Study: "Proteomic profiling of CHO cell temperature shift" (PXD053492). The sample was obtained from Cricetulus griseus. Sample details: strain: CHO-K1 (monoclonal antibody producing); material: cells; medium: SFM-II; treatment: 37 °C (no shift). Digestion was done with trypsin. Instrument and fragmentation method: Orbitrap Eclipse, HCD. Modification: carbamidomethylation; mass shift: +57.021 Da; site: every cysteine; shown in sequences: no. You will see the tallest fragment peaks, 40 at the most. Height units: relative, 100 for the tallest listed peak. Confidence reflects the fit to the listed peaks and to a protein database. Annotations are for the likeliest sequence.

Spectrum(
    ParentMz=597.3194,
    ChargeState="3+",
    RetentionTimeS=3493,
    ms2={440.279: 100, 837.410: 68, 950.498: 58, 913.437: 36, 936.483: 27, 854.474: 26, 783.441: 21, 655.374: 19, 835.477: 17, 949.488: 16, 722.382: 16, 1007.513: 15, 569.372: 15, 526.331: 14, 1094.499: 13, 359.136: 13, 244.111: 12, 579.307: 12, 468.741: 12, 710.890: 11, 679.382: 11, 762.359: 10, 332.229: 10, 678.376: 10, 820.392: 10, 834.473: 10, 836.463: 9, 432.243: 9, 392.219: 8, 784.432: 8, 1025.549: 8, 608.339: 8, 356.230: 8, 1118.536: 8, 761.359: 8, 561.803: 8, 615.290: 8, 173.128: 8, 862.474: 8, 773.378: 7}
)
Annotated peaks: 332.23 = y3 | 608.34 = y5 | 722.38 = y6 | 837.41 = y7 | 936.48 = y8 | 468.74 = y8++ | 1007.51 = y9 | 356.23 = b3 | 526.33 = b5 | 655.37 = b6 | 783.44 = b7 | 392.22 = b7++ | 854.47 = b8 | 820.39 = y7-NH3 | 1118.54 = y10-NH3 | 773.38 = y14-NH3++ | 836.46 = b8-H2O
Best hit: KVQGLEQAVDNFEGKK
How sure: 99%
Other possibilities: nothing close
Elemental formula: C78H128N22O26
Calculated mass: 1788.9370 Da
Intensity explained: 41%
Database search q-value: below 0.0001